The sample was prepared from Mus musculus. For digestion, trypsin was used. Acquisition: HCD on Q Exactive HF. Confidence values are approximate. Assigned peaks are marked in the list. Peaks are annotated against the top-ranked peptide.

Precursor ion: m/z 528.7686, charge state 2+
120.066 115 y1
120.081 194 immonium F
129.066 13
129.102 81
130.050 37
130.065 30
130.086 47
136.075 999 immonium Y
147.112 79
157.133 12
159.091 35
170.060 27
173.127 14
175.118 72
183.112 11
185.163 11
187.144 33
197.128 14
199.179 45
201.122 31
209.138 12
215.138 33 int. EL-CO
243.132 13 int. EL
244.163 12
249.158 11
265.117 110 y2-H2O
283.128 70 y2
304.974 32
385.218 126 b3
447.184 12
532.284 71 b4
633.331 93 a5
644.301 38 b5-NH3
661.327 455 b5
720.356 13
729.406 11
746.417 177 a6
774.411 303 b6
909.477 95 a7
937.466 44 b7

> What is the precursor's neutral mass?
Take the m/z, subtract 1.00728, multiply what remains by 2, and you get 1055.523 Da.

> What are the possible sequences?
RIDFELYT
How sure: 99%

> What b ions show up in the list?
b3, b4, b5, b6 and b7.

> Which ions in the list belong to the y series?
y1 and y2.

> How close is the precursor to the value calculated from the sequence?
Calculated m/z 528.7717 implies an error of -5.8 ppm.

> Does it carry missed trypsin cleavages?
After R1; 1 in total.